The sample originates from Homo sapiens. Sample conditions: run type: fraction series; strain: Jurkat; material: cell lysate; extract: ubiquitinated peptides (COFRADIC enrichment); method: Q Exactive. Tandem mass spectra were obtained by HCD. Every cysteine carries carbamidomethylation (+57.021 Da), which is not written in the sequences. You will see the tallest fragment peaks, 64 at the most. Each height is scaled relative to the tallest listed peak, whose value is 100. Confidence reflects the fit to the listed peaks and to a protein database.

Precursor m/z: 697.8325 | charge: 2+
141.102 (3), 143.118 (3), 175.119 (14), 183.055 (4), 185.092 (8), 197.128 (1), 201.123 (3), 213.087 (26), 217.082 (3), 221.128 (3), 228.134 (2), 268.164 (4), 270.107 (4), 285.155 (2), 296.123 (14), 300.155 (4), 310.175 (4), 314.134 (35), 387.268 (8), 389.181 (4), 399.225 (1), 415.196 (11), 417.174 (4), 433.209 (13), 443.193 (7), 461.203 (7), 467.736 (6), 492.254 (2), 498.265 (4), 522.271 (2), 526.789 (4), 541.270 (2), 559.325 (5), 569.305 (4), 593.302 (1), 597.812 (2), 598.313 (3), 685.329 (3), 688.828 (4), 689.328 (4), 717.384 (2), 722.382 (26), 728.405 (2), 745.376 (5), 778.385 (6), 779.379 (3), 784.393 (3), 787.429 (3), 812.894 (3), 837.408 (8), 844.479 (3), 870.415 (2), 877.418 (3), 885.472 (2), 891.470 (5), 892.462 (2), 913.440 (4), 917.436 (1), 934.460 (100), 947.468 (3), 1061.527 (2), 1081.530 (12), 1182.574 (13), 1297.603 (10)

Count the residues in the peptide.
It contains 12 residues.

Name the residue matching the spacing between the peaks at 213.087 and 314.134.
Peak-to-peak difference 101.047; matches threonine (T), residue mass 101.048.

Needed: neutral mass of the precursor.
1393.650 Da, which is the difference m/z − 1.00728 multiplied by 2.

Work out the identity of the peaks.
175.119	y1
387.268	y3
722.382	y6
837.408	y7
934.460	y8
467.736	y8++
1081.530	y9
541.270	y9++
1182.574	y10
1297.603	y11
213.087	b2
314.134	b3
461.203	b4
917.436	y8-NH3
296.123	b3-H2O
443.193	b4-H2O
185.092	a2
433.209	a4
688.828	prec-H2O++
217.082	internal DT
689.328	prec-H2O++ 13C

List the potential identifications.
* PDTFPDYGDVLR - 99%

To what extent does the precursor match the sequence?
-0.7 ppm, based on a calculated m/z of 697.8330.